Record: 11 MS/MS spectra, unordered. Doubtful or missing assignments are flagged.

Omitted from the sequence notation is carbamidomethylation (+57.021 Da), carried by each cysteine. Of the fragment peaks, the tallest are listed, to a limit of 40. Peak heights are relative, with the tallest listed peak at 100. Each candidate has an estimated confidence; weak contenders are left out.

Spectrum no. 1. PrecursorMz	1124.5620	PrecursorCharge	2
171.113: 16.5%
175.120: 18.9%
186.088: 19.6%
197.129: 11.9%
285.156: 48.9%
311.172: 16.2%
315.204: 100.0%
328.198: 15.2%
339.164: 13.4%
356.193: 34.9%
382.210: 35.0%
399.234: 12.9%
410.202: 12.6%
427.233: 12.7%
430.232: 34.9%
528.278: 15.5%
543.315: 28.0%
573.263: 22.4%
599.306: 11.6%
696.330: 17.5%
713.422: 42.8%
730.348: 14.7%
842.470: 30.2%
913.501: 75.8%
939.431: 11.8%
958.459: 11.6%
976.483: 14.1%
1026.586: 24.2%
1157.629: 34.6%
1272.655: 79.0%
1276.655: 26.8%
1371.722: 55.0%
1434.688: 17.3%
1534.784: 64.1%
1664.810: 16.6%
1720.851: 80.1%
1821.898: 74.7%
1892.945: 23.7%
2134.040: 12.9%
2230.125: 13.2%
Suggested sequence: not identified

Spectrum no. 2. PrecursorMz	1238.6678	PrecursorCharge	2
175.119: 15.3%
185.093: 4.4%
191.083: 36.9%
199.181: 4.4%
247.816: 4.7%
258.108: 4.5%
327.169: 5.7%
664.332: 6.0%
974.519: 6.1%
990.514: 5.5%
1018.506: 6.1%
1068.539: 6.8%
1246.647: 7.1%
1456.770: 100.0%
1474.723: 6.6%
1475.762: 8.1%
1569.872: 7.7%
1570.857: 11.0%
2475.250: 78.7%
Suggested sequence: none found

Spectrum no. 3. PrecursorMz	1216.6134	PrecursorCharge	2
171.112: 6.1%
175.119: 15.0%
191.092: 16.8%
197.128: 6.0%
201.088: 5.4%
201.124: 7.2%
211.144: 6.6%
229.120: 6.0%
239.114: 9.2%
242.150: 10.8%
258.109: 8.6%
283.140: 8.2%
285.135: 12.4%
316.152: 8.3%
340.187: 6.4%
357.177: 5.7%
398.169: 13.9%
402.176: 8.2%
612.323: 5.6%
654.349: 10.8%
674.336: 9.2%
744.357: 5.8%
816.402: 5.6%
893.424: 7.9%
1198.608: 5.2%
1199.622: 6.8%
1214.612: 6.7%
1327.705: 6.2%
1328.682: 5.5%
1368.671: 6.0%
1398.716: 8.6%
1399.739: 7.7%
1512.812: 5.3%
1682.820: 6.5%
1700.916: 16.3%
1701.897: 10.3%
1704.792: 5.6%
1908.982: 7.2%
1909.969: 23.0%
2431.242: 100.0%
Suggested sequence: EVADRVVFM(+15.99)DGGIIVEEGVPER, tentative, 50%; alternatively AVTAAFREAWEEAHPGGTVIYR at M+1, doubtful, 15%; alternatively something else, doubtful, 35%
More than one sequence is compatible with the scan.
Identified fragments (first sequence):
175.119  y(1)
229.120  b(2)
201.124  a(2)

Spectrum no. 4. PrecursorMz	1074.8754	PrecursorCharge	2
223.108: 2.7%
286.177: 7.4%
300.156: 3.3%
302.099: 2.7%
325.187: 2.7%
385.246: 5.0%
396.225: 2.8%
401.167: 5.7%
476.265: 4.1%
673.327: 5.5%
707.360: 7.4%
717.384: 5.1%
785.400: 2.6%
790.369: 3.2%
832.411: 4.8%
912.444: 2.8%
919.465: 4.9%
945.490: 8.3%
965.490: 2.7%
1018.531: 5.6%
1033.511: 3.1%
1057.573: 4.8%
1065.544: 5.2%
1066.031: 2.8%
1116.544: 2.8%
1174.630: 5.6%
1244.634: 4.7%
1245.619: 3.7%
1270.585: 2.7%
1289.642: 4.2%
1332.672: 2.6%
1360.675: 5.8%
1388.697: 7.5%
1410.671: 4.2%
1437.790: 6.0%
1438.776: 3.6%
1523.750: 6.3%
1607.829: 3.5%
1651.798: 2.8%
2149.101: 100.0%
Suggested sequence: unidentified

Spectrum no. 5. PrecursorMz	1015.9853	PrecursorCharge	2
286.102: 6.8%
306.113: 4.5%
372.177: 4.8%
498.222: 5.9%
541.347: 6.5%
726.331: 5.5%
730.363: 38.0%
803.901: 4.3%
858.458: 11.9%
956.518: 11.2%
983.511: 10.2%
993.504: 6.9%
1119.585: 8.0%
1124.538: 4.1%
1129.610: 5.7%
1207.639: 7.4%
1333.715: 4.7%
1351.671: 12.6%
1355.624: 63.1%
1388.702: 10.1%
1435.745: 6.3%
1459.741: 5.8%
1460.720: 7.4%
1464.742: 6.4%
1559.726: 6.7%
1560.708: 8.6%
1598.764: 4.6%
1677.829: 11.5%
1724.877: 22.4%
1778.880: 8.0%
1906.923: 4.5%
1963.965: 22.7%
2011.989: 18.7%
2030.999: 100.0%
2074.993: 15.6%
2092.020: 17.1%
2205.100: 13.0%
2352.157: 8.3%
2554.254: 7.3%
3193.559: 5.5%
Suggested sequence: none found

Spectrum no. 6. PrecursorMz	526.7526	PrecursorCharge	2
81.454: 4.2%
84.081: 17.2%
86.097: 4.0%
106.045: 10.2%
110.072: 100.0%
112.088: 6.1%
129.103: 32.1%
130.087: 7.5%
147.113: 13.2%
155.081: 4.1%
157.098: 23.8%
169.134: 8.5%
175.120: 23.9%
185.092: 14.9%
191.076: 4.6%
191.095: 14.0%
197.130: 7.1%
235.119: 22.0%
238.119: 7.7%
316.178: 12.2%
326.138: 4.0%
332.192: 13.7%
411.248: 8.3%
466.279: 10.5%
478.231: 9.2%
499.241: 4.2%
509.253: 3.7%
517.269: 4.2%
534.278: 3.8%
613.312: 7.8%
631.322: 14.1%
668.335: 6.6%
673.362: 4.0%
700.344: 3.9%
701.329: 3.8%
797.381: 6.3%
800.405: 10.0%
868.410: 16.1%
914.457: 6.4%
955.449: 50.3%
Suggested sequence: not identified

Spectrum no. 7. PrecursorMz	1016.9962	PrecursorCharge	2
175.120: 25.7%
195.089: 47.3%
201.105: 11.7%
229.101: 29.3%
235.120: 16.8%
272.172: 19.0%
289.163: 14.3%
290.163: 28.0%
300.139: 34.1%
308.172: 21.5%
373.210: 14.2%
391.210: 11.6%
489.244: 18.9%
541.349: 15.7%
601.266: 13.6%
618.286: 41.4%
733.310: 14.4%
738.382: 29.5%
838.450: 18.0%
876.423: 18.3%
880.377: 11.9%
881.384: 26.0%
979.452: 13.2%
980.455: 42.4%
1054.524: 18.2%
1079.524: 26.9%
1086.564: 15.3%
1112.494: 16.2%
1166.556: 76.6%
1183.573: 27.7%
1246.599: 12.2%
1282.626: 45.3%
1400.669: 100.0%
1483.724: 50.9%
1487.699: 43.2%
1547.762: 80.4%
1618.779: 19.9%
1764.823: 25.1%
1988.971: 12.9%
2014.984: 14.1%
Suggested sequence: not identified

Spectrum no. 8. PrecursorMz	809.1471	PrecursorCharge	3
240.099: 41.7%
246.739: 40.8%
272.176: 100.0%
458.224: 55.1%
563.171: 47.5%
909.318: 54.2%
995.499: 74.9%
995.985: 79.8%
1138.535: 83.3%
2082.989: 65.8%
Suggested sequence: not identified

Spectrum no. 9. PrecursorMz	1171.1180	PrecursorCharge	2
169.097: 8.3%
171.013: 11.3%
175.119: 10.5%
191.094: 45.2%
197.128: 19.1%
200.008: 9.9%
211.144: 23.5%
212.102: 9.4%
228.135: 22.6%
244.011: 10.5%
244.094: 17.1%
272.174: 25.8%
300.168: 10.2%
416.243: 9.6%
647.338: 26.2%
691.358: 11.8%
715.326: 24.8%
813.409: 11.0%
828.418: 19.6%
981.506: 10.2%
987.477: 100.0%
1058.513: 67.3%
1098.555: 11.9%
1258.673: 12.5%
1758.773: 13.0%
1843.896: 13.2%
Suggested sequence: not identified

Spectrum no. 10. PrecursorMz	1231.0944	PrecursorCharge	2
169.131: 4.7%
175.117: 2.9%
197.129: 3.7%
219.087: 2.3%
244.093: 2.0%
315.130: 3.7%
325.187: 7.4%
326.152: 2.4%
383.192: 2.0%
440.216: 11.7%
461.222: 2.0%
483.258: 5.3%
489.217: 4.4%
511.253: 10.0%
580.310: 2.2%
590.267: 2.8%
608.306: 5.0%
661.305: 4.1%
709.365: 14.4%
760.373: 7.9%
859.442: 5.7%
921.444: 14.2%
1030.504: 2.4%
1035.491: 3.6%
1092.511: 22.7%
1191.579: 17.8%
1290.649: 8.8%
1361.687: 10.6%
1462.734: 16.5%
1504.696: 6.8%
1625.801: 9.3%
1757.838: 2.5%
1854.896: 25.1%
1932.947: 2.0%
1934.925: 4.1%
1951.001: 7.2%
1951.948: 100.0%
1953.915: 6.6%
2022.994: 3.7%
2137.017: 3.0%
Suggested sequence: PVQDAPPMYTAVVGNPDSYAAAAR, fairly confident, 90%
Calculated monoisotopic mass: 2460.1744 Da; Bond coverage: 14 of 23
Identified fragments:
709.365  y(7)
921.444  y(9)
1035.491  y(10)
1092.511  y(11)
1191.579  y(12)
1290.649  y(13)
1361.687  y(14)
1462.734  y(15)
1625.801  y(16)
2137.017  y(21)
197.129  b(2)
325.187  b(3)
440.216  b(4)
511.253  b(5)
608.306  b(6)
1932.947  y(19)-H2O
483.258  a(5)
580.310  a(6)
244.093  int QD
315.130  int QDA
489.217  int PPMY
590.267  int PPMYT
661.305  int PPMYTA

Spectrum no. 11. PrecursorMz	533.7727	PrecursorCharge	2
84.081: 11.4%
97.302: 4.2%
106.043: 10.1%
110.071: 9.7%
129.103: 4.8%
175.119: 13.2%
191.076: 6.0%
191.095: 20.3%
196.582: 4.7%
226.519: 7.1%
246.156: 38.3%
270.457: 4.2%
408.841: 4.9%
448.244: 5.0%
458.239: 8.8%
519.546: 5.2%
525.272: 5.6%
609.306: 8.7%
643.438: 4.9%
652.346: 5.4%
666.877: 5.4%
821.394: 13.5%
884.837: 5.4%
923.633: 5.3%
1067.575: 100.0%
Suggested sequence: SLHRDPDAR, leaning, 70%; alternatively something else, doubtful, 30%
Identified fragments:
175.119  y(1)
246.156  y(2)
458.239  y(4)
609.306  b(5)
821.394  b(7)
110.071  H immonium

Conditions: Sample source (organism): Streptomyces rimosus subsp. rimosus. Protein digestion was performed with trypsin. The instrument was Q Exactive HF. Fragments with a clear isotope pattern were recalculated as singly charged ions.